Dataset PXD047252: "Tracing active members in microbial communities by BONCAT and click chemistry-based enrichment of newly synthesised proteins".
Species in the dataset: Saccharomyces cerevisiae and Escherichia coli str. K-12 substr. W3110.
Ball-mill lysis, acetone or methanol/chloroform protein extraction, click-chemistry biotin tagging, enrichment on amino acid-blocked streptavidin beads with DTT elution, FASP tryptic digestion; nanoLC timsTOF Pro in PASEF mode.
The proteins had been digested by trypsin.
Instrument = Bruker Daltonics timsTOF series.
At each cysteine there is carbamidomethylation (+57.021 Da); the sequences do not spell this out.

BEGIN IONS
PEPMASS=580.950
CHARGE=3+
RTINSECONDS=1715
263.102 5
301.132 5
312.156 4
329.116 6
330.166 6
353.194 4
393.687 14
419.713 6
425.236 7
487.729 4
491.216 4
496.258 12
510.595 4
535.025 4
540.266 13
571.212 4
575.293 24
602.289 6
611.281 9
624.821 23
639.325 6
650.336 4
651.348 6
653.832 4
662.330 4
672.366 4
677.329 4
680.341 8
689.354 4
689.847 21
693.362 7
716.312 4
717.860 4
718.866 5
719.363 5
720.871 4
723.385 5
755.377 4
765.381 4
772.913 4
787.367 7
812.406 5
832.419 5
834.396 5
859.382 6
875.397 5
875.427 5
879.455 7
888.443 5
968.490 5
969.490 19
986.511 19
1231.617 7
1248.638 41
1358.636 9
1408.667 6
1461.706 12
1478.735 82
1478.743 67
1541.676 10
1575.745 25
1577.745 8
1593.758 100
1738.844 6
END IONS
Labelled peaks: 693.362 y5, 425.236 y6²⁺, 986.511 y7, 575.293 y8²⁺, 1248.638 y9, 624.821 y9²⁺, 689.354 y10²⁺, 1478.735 y11, 1593.758 y12, 263.102 b2, 832.419 y6-NH3, 968.490 y7-H2O, 969.490 y7-NH3, 1231.617 y9-NH3, 680.341 y10-H2O²⁺, 1461.706 y11-NH3, 1575.745 y12-H2O, 312.156 internal TEV-H2O, 330.166 internal TEV
Top hit: FDTEVYHRFEIER (prob. 99%)
Mods: none
Calculated mass: 1739.8267 Da
Matched intensity: 54%
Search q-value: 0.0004
Source protein: 3-isopropylmalate dehydrogenase (leuB, Q8X9Z9)
Termini: one end was not made by the enzyme